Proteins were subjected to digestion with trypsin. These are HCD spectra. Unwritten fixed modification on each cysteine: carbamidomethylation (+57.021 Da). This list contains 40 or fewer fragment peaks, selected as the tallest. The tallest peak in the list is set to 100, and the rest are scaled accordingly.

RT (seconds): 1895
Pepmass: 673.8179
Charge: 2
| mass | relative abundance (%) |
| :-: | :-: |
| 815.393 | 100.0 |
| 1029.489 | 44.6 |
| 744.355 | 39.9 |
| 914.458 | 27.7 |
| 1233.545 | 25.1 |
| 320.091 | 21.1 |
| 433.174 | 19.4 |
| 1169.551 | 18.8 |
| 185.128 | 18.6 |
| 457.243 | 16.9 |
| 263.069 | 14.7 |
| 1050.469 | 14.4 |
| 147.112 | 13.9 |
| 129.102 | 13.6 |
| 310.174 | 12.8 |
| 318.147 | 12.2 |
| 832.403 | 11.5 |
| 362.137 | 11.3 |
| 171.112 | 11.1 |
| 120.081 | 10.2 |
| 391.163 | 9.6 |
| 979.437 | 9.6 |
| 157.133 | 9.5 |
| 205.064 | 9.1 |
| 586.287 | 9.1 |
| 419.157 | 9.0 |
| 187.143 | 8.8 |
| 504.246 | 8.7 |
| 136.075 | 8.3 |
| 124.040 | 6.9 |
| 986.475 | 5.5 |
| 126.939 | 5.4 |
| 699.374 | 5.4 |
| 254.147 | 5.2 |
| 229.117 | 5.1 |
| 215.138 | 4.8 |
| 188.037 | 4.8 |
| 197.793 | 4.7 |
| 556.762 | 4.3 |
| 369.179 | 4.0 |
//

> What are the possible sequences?
IGM(+15.99)DVAASEFYK, 99%

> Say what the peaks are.
147.112 y(1), 310.174 y(2), 457.243 y(3), 586.287 y(4), 744.355 y(6), 815.393 y(7), 914.458 y(8), 1029.489 y(9), 1233.545 y(11), 171.112 b(2), 318.147 b(3), 433.174 b(4), 129.102 y(1)-H2O, 1169.551 y(11)-CH4SO, 254.147 b(3)-CH4SO, 369.179 b(4)-CH4SO, 205.064 int. GM(+15.99), 263.069 int. M(+15.99)D, 320.091 int. GM(+15.99)D, 362.137 int. M(+15.99)DV, 419.157 int. GM(+15.99)DV, 120.081 imm. F, 136.075 imm. Y

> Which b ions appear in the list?
b2, b3 and b4.